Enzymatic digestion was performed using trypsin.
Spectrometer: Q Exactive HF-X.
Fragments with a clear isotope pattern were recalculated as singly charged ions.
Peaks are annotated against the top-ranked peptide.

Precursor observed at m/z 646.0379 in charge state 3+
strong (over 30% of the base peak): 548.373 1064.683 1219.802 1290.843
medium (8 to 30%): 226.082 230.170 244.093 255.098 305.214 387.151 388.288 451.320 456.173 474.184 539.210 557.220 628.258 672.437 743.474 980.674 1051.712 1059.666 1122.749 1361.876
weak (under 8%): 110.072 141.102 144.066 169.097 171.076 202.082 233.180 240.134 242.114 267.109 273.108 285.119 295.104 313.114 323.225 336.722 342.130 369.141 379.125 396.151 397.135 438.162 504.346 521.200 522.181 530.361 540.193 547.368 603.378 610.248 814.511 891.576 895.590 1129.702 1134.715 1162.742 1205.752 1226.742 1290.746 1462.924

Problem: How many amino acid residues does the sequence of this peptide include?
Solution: 13 residues long.

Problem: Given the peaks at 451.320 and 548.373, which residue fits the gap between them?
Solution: Peak-to-peak difference 97.053; matches proline (P), residue mass 97.053.

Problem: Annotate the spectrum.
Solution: y1 +K[TMTpro] (451.320), y2 +P (548.373), y3 +K[TMTpro] (980.674), y4 +A (1051.712), y5 +A (1122.749), y6 +P (1219.802), y7 +A (1290.843), y8 +A (1361.876), y9 +T (1462.924), b1 +[Acetyl]-T (144.066), b2 +E (273.108), b3 +N (387.151), b4 +S (474.184), y2-H2O (530.361), b2-H2O (255.098), b3-H2O (369.141), b4-H2O (456.173), b5-H2O (557.220), b6-H2O (628.258), internal AP-CO (141.102), internal AP (169.097), internal NS (202.082), internal EN-H2O (226.082), internal AAP (240.134), internal EN (244.093), internal AK[TMTpro] (504.346), internal PAAK[TMTpro] (672.437), tag ion (305.214)

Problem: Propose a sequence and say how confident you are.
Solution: [Acetyl]-TENSTAAPAAK[TMTpro]PK[TMTpro]
Assignment confidence: 99%
Runners-up: n/a